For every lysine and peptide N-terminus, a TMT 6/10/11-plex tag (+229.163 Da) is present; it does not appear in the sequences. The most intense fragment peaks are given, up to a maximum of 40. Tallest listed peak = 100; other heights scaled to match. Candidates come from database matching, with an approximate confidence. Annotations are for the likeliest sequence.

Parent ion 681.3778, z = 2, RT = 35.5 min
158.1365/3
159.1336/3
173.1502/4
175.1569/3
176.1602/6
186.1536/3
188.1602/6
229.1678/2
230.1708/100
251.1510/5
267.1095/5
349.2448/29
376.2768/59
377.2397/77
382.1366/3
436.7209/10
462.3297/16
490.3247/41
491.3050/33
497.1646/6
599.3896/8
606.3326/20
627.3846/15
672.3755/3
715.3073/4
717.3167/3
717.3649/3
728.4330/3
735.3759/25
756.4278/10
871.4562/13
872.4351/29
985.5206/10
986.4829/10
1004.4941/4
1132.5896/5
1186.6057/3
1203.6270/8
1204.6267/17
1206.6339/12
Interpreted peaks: 230.17 [intact tag] | 377.24 [b1] | 376.28 [y1] | 490.32 [b2] | 491.31 [y2] | 872.44 [y5] | 349.24 [a1] | 735.38 [y4] | 606.33 [y3] | 462.33 [a2] | 627.38 [b3] | 871.46 [b5] | 436.72 [y5 2+] | 986.48 [b6] | 985.52 [y6] | 756.43 [b4] | 599.39 [a3] | 497.16 [internal HEDD] | 267.11 [internal HE] | 251.15 [internal IH] | 382.14 [internal HED] | 717.36 [y4-H2O] | 728.43 [a4] | 672.38 [p-H2O 2+]
Peptide matches: {"FIHEDDK": 0.99}
Formula: C56[13C]8H98N12[15N]2O18
Calculated mass: 1360.7393 Da
Precursor mass error: +1.3 ppm
Share of listed intensity explained: 86%
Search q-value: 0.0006
Source protein: Histidine triad nucleotide binding protein 1, isoform A (HINT1, Q8STA5)
Organism: Drosophila melanogaster
Neutral mass: 1360.741 Da
Order taken from the database: none

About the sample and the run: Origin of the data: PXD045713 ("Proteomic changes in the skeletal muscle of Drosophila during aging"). The sample derives from Drosophila melanogaster. The sample: run type: fraction series; strain: w1118; material: thorax (skeletal muscle), male; mixed conditions: age 1 week and 8 weeks; fraction: 15. Proteins were digested with trypsin. Mass spectrometer Orbitrap Fusion, fragmentation HCD.